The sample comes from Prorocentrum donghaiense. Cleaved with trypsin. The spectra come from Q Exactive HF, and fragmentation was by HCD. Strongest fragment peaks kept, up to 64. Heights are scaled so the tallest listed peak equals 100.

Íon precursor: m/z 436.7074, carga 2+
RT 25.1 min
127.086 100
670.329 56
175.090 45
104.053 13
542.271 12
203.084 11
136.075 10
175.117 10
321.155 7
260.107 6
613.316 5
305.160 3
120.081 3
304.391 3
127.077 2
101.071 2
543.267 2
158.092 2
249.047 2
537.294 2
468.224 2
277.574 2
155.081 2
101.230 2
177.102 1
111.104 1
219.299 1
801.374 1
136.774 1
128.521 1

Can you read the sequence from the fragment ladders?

Precursor m/z 436.7074, charge 2+, neutral mass 871.400 Da.

The y ladder begins at 19.018 (water plus a proton) and is read from the C-terminus:
y1 175.117: +156.099 = R
y ion 542.271: +367.154 = a stretch of undetermined residues
y ion 613.316: +71.045 = A
y ion 670.329: +57.013 = G
y ion 801.374: +131.045 = M
From the last y ion up to MH+: 71.03 = A

b series, reading in from the N-terminus, initial value a proton (1.007):
b2 203.084: +202.077 = tentatively A + M, or C + V, or D + S, or T + T, order unknown
b3 260.107: +57.023 = G

Sequence with mass gaps: AMGA<367.154>R.

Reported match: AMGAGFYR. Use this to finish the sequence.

GFY accounts for the 367.154 gap (calc. 367.153).
Whole peptide: calculated 871.401 Da, measured 871.400.

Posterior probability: 0.99
Labelled peaks: 175.117 [y(1)], 542.271 [y(4)], 613.316 [y(5)], 670.329 [y(6)], 801.374 [y(7)], 203.084 [b(2)], 260.107 [b(3)], 158.092 [y(1)-NH3], 321.155 [y(2)-NH3], 468.224 [y(3)-NH3], 175.090 [a(2)], 104.053 [imm(M)], 120.081 [imm(F)], 136.075 [imm(Y)]